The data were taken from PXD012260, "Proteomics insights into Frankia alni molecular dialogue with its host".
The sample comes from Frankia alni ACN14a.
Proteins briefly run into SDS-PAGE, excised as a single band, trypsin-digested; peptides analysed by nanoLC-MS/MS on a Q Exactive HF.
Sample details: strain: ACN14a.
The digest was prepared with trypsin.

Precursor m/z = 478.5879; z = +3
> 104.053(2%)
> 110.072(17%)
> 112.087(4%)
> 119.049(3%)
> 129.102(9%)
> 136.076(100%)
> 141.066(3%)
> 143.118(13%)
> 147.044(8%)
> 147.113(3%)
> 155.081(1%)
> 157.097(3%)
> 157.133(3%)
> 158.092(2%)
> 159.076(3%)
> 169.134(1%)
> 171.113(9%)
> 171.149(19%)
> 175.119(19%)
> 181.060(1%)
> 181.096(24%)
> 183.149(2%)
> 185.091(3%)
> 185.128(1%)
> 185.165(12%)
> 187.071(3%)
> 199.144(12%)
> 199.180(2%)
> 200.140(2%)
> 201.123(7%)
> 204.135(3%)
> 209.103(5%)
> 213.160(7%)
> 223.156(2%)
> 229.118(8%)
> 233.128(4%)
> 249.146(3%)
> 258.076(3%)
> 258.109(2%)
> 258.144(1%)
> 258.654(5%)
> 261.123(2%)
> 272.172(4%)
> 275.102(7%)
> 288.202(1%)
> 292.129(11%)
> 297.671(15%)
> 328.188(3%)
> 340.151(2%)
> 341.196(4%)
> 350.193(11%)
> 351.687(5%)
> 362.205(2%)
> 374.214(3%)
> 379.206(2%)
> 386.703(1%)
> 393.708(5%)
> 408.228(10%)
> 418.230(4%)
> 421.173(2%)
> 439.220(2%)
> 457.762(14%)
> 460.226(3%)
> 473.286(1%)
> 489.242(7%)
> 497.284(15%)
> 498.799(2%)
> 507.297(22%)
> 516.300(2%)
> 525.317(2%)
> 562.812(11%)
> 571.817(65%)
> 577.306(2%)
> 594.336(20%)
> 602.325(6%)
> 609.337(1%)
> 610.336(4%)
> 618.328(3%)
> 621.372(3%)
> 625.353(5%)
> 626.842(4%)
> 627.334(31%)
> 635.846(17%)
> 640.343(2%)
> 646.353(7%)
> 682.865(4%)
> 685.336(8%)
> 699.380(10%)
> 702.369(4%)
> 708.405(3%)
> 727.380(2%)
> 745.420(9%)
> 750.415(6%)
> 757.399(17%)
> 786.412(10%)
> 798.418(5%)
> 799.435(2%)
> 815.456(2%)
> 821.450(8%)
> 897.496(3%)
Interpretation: YQEVVLGEQGRR, 99%
Elemental formula: C61H100N20O20; Error: -0.3 ppm; Share of listed intensity explained: 58%; From protein: Lipid II isoglutaminyl synthase (glutamine-hydrolyzing) subunit MurT (murD, Q0RSZ2); Protein positions: 291-302; Protein's organism: Frankia alni; Observed mass: 1432.742 Da; Order taken from the database: G7-E8, Q9-R11
Annotated peaks:
ion	m/z
immonium R-NH3	112.087
immonium Y	136.076
LG-CO internal	143.118
y1-NH3	158.092
GE-CO internal	159.076
LG internal	171.113
VV-CO internal	171.149
y1	175.119
VL-CO internal	185.165
GE internal	187.071
VV internal	199.144
EV-CO internal	201.123
VL internal	213.160
EV internal	229.118
QE internal	258.109
y4^2	258.654
b2-NH3	275.102
b2	292.129
EVV internal	328.188
y6^2	351.687
y7^2	408.228
b3	421.173
y8^2	457.762
y9^2	507.297
y4	516.300
y10-H2O^2	562.812
y10^2	571.817
y11-H2O^2	626.842
y5-H2O	627.334
y11^2	635.846
y6-NH3	685.336
y6	702.369
y7-NH3	798.418
y7	815.456
y8-NH3	897.496